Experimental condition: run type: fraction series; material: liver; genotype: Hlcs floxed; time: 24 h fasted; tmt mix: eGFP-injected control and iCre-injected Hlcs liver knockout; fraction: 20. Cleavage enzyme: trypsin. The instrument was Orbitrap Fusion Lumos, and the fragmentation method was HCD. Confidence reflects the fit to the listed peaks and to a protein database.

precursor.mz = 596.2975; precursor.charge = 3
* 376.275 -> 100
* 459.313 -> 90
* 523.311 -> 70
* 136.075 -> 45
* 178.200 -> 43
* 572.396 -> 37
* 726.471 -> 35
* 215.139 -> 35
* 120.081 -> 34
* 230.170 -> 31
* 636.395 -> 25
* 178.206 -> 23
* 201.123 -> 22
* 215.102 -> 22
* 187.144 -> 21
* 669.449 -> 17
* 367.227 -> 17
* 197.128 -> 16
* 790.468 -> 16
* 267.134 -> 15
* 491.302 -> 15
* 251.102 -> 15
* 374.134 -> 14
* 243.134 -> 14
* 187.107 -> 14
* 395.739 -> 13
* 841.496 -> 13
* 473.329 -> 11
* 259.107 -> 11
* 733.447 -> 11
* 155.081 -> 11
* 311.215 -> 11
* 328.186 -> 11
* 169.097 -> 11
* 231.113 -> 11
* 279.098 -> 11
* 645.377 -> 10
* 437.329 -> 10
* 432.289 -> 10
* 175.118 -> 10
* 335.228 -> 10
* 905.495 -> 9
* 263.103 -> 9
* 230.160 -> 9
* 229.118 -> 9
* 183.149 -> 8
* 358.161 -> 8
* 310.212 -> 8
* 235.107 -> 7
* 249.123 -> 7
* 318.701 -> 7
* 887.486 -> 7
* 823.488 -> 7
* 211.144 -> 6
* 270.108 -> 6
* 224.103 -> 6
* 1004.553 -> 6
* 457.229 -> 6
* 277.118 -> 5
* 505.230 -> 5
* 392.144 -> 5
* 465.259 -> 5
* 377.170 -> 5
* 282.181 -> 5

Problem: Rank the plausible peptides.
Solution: VDIEFDYDGPLM[Oxidation]K[TMT6plex] - 99%

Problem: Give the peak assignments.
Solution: 376.275 (y1) | 523.311 (y2) | 636.395 (y3) | 318.701 (y3 2+) | 733.447 (y4) | 367.227 (y4 2+) | 790.468 (y5) | 395.739 (y5 2+) | 905.495 (y6) | 215.102 (b2) | 328.186 (b3) | 457.229 (b4) | 459.313 (y2-CH4SO) | 572.396 (y3-CH4SO) | 669.449 (y4-CH4SO) | 335.228 (y4-CH4SO 2+) | 726.471 (y5-CH4SO) | 841.496 (y6-CH4SO) | 887.486 (y6-H2O) | 1004.553 (y7-CH4SO) | 187.107 (a2) | 270.108 (internal-DGP) | 358.161 (internal-DIE) | 374.134 (internal-EFD-H2O) | 392.144 (internal-EFD) | 505.230 (internal-DIEF) | 120.081 (Imm-F) | 136.075 (Imm-Y) | 230.170 (intact tag)

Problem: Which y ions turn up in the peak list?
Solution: y1, y2, y3, y4, y5 and y6.

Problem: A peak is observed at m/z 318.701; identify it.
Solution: That peak, m/z 318.701, is y3 2+: the last 3 residues (LMK), charge 2+.

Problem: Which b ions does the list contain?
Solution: b2, b3 and b4.

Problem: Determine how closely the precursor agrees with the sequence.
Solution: The error is +0.5 ppm relative to the theoretical m/z of 596.2972.